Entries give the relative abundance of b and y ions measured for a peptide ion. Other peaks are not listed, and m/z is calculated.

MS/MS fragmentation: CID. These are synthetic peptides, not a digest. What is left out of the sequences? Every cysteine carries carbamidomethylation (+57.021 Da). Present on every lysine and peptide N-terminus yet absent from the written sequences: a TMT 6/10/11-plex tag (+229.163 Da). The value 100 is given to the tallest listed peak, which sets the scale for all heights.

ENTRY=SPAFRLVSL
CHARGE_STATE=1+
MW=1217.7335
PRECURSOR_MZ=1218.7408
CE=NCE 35
mass;abundance %;label
485.292;18.92;b3
587.388;9.46;y5
632.361;35.13;b4
734.456;13.51;y6
788.462;91.89;b5
805.493;5.40;y7
901.546;29.74;b6
902.546;93.26;y8
1000.614;50.00;b7
1087.646;100.00;b8
$$$$

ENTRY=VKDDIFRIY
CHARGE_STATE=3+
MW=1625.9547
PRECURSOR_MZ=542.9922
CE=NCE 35
mass;abundance %;label
182.081;2.00;y1
295.165;1.00;y2
329.239;5.00;b1
343.752;4.00;b2 2+
401.265;66.99;b3 2+
451.266;24.00;y3
458.779;100.00;b4 2+
471.240;1.00;y7 2+
515.321;18.99;b5 2+
588.855;16.00;b6 2+
598.335;5.00;y4
649.869;8.00;y8 2+
711.419;35.01;y5
723.448;1.00;b8 2+
826.446;21.00;y6
941.473;1.00;y7
$$$$

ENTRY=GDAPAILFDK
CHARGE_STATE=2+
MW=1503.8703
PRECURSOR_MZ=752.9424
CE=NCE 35
mass;abundance %;label
287.192;4.00;b1
376.276;100.00;y1
402.219;50.00;b2
432.773;3.00;y5 2+
473.256;37.99;b3
491.303;12.00;y2
516.818;4.00;y7 2+
552.337;2.00;y8 2+
570.308;16.00;b4
609.850;6.00;y9 2+
638.371;30.00;y3
641.346;26.00;b5
754.430;3.00;b6
864.539;21.00;y5
867.514;16.00;b7
935.576;10.00;y6
1014.582;18.01;b8
1032.629;35.01;y7
1103.666;37.01;y8
1129.609;50.98;b9
1218.693;2.00;y9
$$$$

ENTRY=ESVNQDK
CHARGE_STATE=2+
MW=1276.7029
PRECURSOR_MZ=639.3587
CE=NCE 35
mass;abundance %;label
359.213;24.00;b1
376.276;89.99;y1
446.245;18.01;b2
491.303;9.00;y2
545.313;17.00;b3
619.361;10.00;y3
659.356;9.00;b4
733.404;28.00;y4
787.415;10.00;b5
832.473;11.00;y5
902.442;100.00;b6
919.505;35.01;y6
$$$$

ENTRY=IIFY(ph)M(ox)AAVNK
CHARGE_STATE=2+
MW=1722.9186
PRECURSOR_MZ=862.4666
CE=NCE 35
mass;abundance %;label
343.254;87.01;b1
376.276;41.99;y1
456.338;89.99;b2
490.319;97.02;y2
561.267;5.00;y7 2+
589.387;47.00;y3
603.407;25.00;b3
660.424;37.99;y4
731.461;30.00;y5
846.436;28.00;b4
878.497;5.00;y6
993.472;14.00;b5
1064.509;29.00;b6
1121.526;25.00;y7
1135.546;41.99;b7
1234.615;58.01;b8
1268.595;77.98;y8
1348.657;24.00;b9
1381.679;100.00;y9
$$$$

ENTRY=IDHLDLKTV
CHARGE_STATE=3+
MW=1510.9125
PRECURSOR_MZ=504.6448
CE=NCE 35
mass;abundance %;label
298.174;23.81;b3 2+
458.281;33.34;b2
468.771;19.06;b6 2+
527.827;4.76;y7 2+
576.392;47.62;y3
595.340;100.00;b3
647.400;11.90;b7 2+
689.476;38.11;y4
708.424;4.76;b4
804.503;59.53;y5
823.451;4.76;b5
917.587;4.76;y6
$$$$

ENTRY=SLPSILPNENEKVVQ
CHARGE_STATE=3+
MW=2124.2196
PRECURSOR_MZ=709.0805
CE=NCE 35
mass;abundance %;label
246.145;5.00;y2
345.213;2.00;y3
430.286;3.00;b2
527.339;1.00;b3
537.803;1.00;y7 2+
594.825;13.00;y8 2+
614.371;2.00;b4
643.351;50.98;y9 2+
702.471;3.00;y4
727.455;15.00;b5
756.435;1.00;y11 2+
799.951;1.00;y12 2+
831.514;2.00;y5
840.539;60.01;b6
891.014;21.00;b12 2+
940.548;100.00;b13 2+
945.557;3.00;y6
990.083;87.99;b14 2+
1074.599;1.00;y7
1285.695;4.00;y9
$$$$

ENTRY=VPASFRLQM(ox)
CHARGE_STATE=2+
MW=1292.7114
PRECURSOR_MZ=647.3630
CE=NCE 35
mass;abundance %;label
329.239;50.98;b1
444.269;3.00;b6 2+
483.247;2.00;y8 2+
497.328;1.00;b3
500.811;2.00;b7 2+
564.840;18.99;b8 2+
584.361;2.00;b4
731.429;2.00;b5
797.397;2.00;y6
868.435;1.00;y7
965.487;100.00;y8
1000.614;1.00;b7
$$$$